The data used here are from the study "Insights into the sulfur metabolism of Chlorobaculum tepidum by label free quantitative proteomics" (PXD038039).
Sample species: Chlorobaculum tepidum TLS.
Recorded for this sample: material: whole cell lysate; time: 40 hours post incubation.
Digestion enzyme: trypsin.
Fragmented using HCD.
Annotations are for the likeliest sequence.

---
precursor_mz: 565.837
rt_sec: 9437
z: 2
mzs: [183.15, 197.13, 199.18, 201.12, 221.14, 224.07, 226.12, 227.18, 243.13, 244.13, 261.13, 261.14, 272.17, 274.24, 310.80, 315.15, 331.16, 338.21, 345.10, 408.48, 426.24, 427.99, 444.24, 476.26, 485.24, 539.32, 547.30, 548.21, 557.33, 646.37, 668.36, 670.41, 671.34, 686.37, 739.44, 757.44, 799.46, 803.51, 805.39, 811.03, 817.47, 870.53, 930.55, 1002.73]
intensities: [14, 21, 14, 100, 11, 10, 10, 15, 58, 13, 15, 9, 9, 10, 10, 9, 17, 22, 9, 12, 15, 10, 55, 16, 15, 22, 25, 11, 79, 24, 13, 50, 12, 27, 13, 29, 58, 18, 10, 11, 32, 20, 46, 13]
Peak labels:
261.14 y(2)
817.47 y(7)
930.55 y(8)
201.12 b(2)
757.44 b(7)
870.53 b(8)
243.13 y(2)-H2O
799.46 y(7)-H2O
739.44 b(7)-H2O
557.33 parent-NH3++
199.18 int IL-CO
227.18 int IL
244.13 int DK
331.16 int SDK
444.24 int LSDK
Possible peptides: {"SILSDKILEL": "90%"}
PTMs: none
Monoisotopic mass: 1129.6594 Da
Backbone bonds with an ion: 4 of 9
Protein: ABC transporter, ATP-binding protein (CT0326, Q8KFK0)
Protein positions: 235-244
Organism: Chlorobaculum tepidum
Observed mass: 1129.659 Da